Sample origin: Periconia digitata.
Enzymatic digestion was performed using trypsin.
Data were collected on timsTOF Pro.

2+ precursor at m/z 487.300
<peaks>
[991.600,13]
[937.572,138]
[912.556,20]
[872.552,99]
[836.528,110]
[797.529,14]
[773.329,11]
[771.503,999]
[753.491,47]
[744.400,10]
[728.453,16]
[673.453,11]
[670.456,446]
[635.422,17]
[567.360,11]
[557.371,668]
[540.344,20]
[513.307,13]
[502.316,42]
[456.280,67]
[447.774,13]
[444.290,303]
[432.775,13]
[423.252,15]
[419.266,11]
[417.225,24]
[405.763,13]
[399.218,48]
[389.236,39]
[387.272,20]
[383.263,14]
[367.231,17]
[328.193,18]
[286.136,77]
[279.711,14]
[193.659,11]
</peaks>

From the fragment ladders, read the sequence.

Taking the precursor at m/z 487.300 with its charge of 2+, we get a neutral mass of 972.585 Da.

y ions read from the C-terminal end; the starting point is water plus a proton (19.018):
y? 387.272: +368.254 = an unresolved gap
y? 444.290: +57.018 = G
y? 557.371: +113.081 = L/I
y? 670.456: +113.085 = L/I
y? 771.503: +101.047 = T
y? 872.552: +101.049 = T
Between the last y ion and the whole peptide (MH+): 101.04 = T

Combined: TTTLLG<gap 368.254>. These steps give only the mass of each gap. Leu and Ile weigh the same, so both are written L.

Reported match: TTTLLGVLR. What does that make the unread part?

Gap 368.254 -> VLR (368.254)
Total: 972.597 Da calculated, 972.585 Da from the precursor.

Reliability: 0.99
Peak annotations: 286.136 is b3-H2O+, 383.263 is int LLGV, 387.272 is y3+, 399.218 is b4-H2O+, 444.290 is y4+, 540.344 is y5-NH3+, 557.371 is y5+, 670.456 is y6+, 753.491 is y7-H2O+, 771.503 is y7+, 872.552 is y8+